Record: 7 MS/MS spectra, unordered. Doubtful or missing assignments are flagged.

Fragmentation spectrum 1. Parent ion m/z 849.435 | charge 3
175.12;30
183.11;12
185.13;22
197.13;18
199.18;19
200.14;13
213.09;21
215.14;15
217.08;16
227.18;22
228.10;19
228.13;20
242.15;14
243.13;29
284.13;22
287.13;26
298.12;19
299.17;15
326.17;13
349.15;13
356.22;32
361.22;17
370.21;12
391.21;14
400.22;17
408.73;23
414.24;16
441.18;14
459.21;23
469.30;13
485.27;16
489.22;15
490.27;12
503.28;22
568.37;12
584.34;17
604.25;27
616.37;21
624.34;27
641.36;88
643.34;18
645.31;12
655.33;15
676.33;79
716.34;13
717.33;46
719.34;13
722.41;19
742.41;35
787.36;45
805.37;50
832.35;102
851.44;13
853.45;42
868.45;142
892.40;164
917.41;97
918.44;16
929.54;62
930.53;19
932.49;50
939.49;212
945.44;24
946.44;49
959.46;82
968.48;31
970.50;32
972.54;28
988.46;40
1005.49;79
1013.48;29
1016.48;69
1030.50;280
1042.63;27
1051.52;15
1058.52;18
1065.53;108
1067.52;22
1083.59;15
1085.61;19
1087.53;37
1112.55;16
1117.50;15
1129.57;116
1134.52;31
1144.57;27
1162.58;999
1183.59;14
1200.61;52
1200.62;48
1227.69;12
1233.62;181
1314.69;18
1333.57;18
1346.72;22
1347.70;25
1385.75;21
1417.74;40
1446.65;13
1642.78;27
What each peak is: 722.41 = y6; 853.45 = y7; 968.48 = y8; 1065.53 = y9; 1162.58 = y10; 1233.62 = y11; 1346.72 = y12; 1417.74 = y13; 414.24 = b3; 485.27 = b4; 641.36 = b6; 742.41 = b7; 400.22 = b8^2; 959.46 = b9; 1030.50 = b10; 1129.57 = b11; 1200.61 = b12; 200.14 = y2-H2O; 1144.57 = y10-H2O; 1058.52 = y21-NH3^2; 284.13 = b2-NH3; 624.34 = b6-NH3; 391.21 = b8-H2O^2; 1013.48 = b10-NH3; 1112.55 = b11-NH3; 1183.59 = b12-NH3; 185.13 = LA internal; 213.09 = PD internal; 215.14 = EL-CO internal; 228.13 = AGV internal; 242.15 = LAG internal; 243.13 = EL internal; 441.18 = PPDM internal; 604.25 = PPDMY internal; 717.33 = PPDMYL internal
Suggested sequence: [+43.0058]-KELAGVTGC[+57.0215]AVAIAPPDMYLDLAK, 0.65; else K[+43.0058]ELAGVTGC[+57.0215]AVAIAPPDMYLDLAK, 0.20
Too few site-determining ions to place the modification firmly.
Species: Enterobacter cloacae; Observed mass: 2545.283 Da

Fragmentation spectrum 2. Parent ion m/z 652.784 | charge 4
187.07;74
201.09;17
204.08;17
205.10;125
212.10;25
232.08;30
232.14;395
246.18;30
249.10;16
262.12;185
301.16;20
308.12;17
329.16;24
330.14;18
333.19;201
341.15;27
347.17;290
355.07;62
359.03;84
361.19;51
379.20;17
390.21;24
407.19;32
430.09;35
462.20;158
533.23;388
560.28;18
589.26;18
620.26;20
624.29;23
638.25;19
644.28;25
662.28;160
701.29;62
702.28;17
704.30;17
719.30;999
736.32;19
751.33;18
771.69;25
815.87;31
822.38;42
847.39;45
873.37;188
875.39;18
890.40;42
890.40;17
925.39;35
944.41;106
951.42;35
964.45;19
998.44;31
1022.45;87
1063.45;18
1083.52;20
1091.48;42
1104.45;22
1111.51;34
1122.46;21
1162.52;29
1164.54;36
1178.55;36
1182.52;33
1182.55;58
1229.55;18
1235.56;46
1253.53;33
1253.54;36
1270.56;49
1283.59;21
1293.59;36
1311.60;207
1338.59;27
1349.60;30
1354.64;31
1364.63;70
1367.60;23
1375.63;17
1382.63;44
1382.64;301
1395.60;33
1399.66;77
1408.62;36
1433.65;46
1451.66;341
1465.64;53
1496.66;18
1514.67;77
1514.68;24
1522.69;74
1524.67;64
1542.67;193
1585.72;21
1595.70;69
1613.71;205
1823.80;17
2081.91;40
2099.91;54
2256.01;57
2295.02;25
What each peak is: nothing assigned
Suggested sequence: no reliable match
Observed mass: 2607.107 Da

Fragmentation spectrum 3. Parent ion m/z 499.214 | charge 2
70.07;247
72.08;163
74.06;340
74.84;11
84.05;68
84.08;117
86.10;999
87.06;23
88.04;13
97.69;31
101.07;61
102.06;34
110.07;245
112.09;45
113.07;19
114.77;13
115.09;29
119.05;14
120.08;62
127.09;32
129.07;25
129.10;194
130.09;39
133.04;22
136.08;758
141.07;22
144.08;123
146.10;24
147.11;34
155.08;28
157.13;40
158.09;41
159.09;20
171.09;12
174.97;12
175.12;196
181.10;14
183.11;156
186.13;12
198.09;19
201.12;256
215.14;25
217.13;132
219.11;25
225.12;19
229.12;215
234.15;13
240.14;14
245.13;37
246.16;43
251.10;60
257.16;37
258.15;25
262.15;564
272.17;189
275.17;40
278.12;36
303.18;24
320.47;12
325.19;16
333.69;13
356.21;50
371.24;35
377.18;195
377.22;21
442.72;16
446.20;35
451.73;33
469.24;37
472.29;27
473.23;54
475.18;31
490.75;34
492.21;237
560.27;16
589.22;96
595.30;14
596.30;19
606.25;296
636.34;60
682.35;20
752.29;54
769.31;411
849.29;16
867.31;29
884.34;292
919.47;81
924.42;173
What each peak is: 175.12 = y1; 262.15 = y2; 377.18 = y3; 492.21 = y4; 606.25 = y5; 769.31 = y6; 884.34 = y7; 229.12 = b2; 158.09 = y1-NH3; 245.13 = y2-NH3; 475.18 = y4-NH3; 589.22 = y5-NH3; 752.29 = y6-NH3; 867.31 = y7-NH3; 201.12 = a2; 278.12 = YN internal; 86.10 = imm. L/I; 87.06 = imm. N; 88.04 = imm. D; 112.09 = imm. R-NH3; 136.08 = imm. Y
Suggested sequence: LDYNN[+0.9840]DSR, 0.99
Monoisotopic mass: 996.4149 Da; Bond coverage: 7 of 7; Observed mass: 996.413 Da; Residues whose order the peaks leave open: none

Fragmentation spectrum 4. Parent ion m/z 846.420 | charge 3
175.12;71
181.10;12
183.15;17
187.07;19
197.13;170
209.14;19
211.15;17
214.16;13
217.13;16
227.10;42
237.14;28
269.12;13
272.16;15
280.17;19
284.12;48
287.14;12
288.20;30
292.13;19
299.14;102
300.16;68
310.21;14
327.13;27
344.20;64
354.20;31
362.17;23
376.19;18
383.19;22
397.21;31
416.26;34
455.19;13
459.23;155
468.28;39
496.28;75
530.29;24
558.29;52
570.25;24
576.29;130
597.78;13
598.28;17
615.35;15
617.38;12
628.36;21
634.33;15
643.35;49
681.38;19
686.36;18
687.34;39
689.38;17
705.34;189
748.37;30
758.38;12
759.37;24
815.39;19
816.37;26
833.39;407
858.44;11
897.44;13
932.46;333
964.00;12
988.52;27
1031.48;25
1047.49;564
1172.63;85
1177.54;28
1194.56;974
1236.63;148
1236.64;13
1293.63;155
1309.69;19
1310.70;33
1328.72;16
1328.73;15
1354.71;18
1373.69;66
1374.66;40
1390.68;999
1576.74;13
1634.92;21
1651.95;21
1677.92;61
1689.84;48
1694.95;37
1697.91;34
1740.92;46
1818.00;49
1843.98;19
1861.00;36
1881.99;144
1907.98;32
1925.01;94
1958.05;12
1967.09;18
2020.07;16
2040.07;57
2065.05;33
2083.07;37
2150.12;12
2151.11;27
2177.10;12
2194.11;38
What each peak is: 175.12 = y1; 681.38 = y5; 897.44 = y7; 1236.63 = y10; 1373.69 = y11; 687.34 = y11^2; 1740.92 = y14; 1925.01 = y16; 2083.07 = y18; 327.13 = b2; 617.38 = y5-CH4SO; 1172.63 = y10-CH4SO; 1309.69 = y11-CH4SO; 1861.00 = y16-CH4SO; 1907.98 = y16-NH3; 2065.05 = y18-H2O; 2194.11 = y19-NH3; 299.14 = a2
Suggested sequence: YYQGTPSPVK[+43.0058]HPELTDM[+15.9949]VIFR, 0.30
Observed mass: 2536.238 Da

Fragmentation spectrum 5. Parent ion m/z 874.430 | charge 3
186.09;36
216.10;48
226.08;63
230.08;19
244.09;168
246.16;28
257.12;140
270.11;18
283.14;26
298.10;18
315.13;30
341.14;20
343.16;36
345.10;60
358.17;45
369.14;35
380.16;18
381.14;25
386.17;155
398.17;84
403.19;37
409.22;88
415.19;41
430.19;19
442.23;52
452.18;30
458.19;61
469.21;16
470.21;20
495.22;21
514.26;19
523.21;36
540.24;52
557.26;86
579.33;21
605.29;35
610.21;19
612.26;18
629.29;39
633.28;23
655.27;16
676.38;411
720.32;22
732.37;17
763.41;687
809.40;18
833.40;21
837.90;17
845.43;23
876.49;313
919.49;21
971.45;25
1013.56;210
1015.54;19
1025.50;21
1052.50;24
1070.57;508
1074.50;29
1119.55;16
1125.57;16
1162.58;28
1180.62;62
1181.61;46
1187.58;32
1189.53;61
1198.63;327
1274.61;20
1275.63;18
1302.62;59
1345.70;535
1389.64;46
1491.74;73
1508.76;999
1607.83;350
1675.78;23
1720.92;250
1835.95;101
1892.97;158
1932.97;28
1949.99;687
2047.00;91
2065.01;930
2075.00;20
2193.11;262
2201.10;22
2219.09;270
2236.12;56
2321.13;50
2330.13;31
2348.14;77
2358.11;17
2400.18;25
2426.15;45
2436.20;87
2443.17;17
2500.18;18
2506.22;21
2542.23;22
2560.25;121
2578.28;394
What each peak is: 246.16 = y2; 409.22 = y3; 579.33 = y5; 676.38 = y6; 763.41 = y7; 876.49 = y8; 1013.56 = y9; 1070.57 = y10; 1198.63 = y11; 1345.70 = y12; 1508.76 = y13; 1607.83 = y14; 1720.92 = y15; 1835.95 = y16; 1892.97 = y17; 1949.99 = y18; 2065.01 = y19; 2236.12 = y20; 1275.63 = y23^2; 257.12 = b3; 386.17 = b4; 1180.62 = y11-H2O; 1181.61 = y11-NH3; 1491.74 = y13-NH3; 1932.97 = y18-NH3; 2047.00 = y19-H2O; 2219.09 = y20-NH3; 2348.14 = y21-NH3; 369.14 = b4-NH3; 540.24 = b5-NH3; 655.27 = b6-NH3; 2358.11 = b22-H2O; 358.17 = a4; 186.09 = AN internal; 216.10 = NE-CO internal; 226.08 = NE-H2O internal; 230.08 = DGG internal; 244.09 = NE internal; 315.13 = ANE internal; 343.16 = GGDL internal; 345.10 = DGGD internal; 415.19 = NEK[+43.0058] internal; 470.21 = FQGH internal
Suggested sequence: AANEK[+43.0058]DGGDLVYFQGHISPGIYAR, 0.90
Monoisotopic mass: 2620.2670 Da; Bond coverage: 20 of 23; Observed mass: 2620.268 Da; Residues whose order the peaks leave open: A2-N3, G20-I21, A23-R24

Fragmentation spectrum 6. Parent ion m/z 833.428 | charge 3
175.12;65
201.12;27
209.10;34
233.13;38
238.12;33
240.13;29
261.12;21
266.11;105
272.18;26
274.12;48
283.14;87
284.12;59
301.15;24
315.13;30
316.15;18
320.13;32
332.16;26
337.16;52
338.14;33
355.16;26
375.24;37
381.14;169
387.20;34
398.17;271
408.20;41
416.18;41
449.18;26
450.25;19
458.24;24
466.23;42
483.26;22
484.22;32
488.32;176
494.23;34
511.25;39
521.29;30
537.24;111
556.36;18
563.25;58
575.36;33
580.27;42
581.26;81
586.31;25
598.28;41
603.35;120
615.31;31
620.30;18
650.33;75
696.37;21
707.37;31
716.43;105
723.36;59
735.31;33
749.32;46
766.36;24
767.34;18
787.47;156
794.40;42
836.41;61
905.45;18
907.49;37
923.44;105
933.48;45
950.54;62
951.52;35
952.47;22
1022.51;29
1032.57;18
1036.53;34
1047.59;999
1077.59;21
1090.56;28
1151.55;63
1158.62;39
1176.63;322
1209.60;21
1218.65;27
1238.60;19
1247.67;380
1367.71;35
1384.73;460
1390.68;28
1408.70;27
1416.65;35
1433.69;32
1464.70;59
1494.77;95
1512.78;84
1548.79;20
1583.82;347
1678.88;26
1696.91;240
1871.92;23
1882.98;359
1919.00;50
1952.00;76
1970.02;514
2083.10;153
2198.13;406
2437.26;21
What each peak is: 175.12 = y1; 375.24 = y3; 488.32 = y4; 603.35 = y5; 716.43 = y6; 787.47 = y7; 950.54 = y8; 1047.59 = y9; 1176.63 = y10; 1247.67 = y11; 1384.73 = y12; 1512.78 = y13; 1583.82 = y14; 1696.91 = y15; 1882.98 = y16; 1970.02 = y17; 2083.10 = y18; 2198.13 = y19; 301.15 = b2; 416.18 = b3; 1158.62 = y10-H2O; 1367.71 = y12-NH3; 1494.77 = y13-H2O; 1678.88 = y15-H2O; 933.48 = y16-NH3^2; 1952.00 = y17-H2O; 1090.56 = y19-H2O^2; 283.14 = b2-H2O; 284.12 = b2-NH3; 398.17 = b3-H2O; 511.25 = b4-H2O; 598.28 = b5-H2O; 1433.69 = b12-H2O; 766.36 = b13-NH3^2; 201.12 = LS internal; 209.10 = HA internal; 233.13 = PY-CO internal; 261.12 = PY internal; 274.12 = SW internal; 316.15 = DLS internal; 320.13 = HAE-H2O internal; 332.16 = PYA internal; 337.16 = AQH internal; 338.14 = HAE internal; 387.20 = LSW internal; 450.25 = IAQH internal; 458.24 = SWIA internal
Suggested sequence: EK[+43.0058]DLSWIAQHAEPYAIDITVR, 0.90
Monoisotopic mass: 2497.2601 Da; Bond coverage: 18 of 20; Species: Enterobacter cloacae; Observed mass: 2497.262 Da; Residues whose order the peaks leave open: E1-K2, T19-V20

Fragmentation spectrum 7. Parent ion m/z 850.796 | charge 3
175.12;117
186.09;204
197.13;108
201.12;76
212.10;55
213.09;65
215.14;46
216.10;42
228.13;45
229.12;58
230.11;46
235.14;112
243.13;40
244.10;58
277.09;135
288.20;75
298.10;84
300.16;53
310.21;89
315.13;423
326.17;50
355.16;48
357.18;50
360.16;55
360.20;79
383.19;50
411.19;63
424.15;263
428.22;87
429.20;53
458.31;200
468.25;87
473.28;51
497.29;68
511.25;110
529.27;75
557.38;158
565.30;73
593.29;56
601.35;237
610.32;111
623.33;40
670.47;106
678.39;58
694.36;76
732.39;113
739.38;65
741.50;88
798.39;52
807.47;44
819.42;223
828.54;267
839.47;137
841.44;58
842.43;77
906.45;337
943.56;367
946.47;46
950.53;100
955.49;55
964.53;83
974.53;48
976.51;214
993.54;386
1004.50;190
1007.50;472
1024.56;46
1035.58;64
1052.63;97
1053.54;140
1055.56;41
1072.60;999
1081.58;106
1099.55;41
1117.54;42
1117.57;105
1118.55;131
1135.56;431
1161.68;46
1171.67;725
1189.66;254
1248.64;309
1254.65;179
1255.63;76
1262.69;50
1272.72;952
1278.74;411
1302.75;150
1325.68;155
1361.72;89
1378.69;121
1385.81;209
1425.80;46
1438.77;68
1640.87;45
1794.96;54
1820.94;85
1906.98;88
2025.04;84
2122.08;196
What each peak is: 175.12 = y1; 360.20 = y4; 473.28 = y5; 601.35 = y7; 732.39 = y8; 819.42 = y9; 906.45 = y10; 1007.50 = y11; 1135.56 = y12; 1248.64 = y13; 1361.72 = y14; 468.25 = b4; 565.30 = b5; 993.54 = b9; 1189.66 = b11; 1302.75 = b12; 1117.54 = y12-H2O; 976.51 = b9-NH3; 186.09 = GGA internal; 228.13 = IGG internal; 310.21 = PVL internal; 355.16 = PEQ internal
Suggested sequence: LPEQPLSGK[+43.0058]PVLIQTSSMGAIGGAR, 0.85
Monoisotopic mass: 2549.3636 Da; Bond coverage: 14 of 24; Observed mass: 2549.366 Da; Residues whose order the peaks leave open: L1-Q4, L6-K9, P10-V11, G19-A20, G22-A24

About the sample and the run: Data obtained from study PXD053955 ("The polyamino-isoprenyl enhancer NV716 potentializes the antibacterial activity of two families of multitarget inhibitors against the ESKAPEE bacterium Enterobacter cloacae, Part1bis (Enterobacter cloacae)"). Species: Enterobacter cloacae. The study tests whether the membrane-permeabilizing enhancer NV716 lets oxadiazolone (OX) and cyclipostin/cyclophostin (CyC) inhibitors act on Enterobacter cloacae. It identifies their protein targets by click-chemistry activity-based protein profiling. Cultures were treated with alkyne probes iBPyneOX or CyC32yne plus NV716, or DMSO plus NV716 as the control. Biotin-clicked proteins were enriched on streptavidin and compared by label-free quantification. The proteins had been digested by trypsin. Instrument for these spectra: Q Exactive Plus. Note that fragments of known charge are reported as if singly charged.